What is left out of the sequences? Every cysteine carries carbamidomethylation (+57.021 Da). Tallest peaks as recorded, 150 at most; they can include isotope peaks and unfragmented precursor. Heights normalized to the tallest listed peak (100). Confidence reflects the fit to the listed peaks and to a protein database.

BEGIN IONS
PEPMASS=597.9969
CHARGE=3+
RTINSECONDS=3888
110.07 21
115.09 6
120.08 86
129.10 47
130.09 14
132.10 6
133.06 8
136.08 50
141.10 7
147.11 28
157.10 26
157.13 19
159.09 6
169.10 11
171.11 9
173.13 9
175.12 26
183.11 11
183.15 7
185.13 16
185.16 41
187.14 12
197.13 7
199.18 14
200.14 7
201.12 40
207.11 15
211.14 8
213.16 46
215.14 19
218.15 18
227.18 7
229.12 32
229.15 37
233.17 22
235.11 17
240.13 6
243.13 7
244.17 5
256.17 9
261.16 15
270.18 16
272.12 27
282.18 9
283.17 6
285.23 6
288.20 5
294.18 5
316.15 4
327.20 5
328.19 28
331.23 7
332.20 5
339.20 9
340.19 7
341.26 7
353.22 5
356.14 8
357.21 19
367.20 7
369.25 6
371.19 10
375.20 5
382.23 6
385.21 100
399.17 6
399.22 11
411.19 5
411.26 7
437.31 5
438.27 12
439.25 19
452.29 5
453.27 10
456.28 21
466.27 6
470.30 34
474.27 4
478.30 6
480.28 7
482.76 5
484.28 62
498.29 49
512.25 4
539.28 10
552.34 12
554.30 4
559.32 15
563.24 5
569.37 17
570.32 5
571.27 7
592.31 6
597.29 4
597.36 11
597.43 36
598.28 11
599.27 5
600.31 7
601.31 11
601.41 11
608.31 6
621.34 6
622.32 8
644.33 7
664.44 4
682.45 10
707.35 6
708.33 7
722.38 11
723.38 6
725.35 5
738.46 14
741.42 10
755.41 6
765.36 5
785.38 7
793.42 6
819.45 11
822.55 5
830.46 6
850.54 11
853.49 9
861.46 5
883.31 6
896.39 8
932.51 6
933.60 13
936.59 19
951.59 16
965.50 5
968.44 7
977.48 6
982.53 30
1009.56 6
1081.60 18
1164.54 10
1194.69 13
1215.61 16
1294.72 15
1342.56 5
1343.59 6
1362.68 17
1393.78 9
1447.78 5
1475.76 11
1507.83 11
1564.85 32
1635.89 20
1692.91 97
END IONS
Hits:
1. VGAGNVVDREGFLFLAK | very strong
Precursor error: +0.5 ppm | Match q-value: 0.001 | Order taken from the database: V7-L13
Labelled peaks:
- 120.08: imm(F)
- 129.10: a(2)
- 130.09: y(1)-NH3
- 147.11: y(1)
- 157.10: b(2)
- 200.14: a(3)
- 201.12: y(2)-NH3
- 218.15: y(2)
- 331.23: y(3)
- 332.20: internal-FLA
- 478.30: y(4)
- 1294.72: y(11)
- 1393.78: y(12)
- 1507.83: y(13)
- 1564.85: y(14)
- 1635.89: y(15)
- 1692.91: y(16)

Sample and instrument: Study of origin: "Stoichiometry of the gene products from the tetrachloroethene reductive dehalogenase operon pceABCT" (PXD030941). The protease here was trypsin. Instrument: Orbitrap Exploris 480.